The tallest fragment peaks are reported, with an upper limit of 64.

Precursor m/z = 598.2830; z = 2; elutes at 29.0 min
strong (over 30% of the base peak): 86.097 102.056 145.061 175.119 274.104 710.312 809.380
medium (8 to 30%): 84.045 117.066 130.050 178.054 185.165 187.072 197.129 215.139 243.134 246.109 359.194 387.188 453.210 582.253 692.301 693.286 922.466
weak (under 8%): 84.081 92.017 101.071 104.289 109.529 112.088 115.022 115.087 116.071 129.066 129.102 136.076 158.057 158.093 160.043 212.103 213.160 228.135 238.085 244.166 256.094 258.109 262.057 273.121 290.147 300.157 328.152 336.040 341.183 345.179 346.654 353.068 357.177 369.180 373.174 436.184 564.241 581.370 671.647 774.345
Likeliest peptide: SGEIVQEYDR
How sure: 99%
Molecular formula: C50H78N14O20 | Calculated mass: 1194.5517 Da | Mass error: -0.2 ppm | Matched intensity: 86% | Bond coverage: 8 of 9 | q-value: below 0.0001 | Protein match: Pre-mRNA-processing factor 17 (CDC40, O60508) | Precursor neutral mass: 1194.551 Da
Fragment matches:
- y1, 175.119
- y2, 290.147
- y3, 453.210
- y4, 582.253
- y5, 710.312
- y6, 809.380
- y7, 922.466
- b2, 145.061
- b3, 274.104
- b4, 387.188
- y1-NH3, 158.093
- y2-NH3, 273.121
- y3-NH3, 436.184
- y4-H2O, 564.241
- y5-H2O, 692.301
- y5-NH3, 693.286
- y5-H2O 2+, 346.654
- b3-H2O, 256.094
- b4-H2O, 369.180
- a2, 117.066
- a3, 246.109
- a4, 359.194
- internal-IV-CO, 185.165
- internal-GE, 187.072
- internal-IV, 213.160
- internal-EI-CO, 215.139
- internal-VQ, 228.135
- internal-EI, 243.134
- internal-QE, 258.109
- internal-GEI, 300.157
- internal-VQE, 357.177
- Imm-E-H2O, 84.045
- Imm-L/I, 86.097
- Imm-Q, 101.071
- Imm-E, 102.056
- Imm-R-NH3, 112.088
- Imm-Y, 136.076

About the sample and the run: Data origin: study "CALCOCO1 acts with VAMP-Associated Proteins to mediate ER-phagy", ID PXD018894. Organism(s): Homo sapiens. Protease used: trypsin. The fragmentation method was HCD, and the measurements were made on Q Exactive.